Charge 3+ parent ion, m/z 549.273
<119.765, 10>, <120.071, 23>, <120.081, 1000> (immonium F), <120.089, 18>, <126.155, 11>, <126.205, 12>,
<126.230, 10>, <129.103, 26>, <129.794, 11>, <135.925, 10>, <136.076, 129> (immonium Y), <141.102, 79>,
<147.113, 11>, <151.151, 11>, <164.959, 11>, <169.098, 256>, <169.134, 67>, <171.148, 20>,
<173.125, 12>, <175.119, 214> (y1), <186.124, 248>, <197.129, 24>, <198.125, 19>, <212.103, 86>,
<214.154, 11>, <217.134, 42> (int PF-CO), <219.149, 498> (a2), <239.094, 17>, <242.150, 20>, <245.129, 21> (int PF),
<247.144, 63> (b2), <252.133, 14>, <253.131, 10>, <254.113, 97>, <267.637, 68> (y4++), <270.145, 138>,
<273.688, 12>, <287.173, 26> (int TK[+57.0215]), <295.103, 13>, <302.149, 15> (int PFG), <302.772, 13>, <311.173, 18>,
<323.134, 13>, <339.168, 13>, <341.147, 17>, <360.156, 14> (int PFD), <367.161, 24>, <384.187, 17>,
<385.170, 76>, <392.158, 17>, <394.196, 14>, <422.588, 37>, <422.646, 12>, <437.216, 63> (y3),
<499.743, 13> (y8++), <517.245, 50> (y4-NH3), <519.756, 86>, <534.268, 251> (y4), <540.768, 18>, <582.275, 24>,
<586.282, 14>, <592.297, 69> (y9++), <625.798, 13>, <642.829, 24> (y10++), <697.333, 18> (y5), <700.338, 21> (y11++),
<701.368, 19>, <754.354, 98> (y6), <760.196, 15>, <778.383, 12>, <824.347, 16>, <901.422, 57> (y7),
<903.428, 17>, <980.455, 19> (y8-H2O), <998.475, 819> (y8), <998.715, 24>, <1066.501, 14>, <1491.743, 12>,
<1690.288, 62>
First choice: FVDTK[+57.0215]PFGYPFDR
Confidence: 90%
Calculated monoisotopic mass: 1644.7936 Da
Intensity explained: 65%
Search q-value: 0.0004
Taxon: Drosophila melanogaster

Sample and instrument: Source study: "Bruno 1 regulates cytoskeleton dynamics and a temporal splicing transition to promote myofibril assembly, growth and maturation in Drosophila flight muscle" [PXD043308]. The specimen is from Drosophila melanogaster. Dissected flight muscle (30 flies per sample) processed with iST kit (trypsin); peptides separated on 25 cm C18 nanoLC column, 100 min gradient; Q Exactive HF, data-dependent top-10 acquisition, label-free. Sample details: material: flight muscle. Proteins were subjected to digestion with trypsin. Measured on Q Exactive HF (HCD).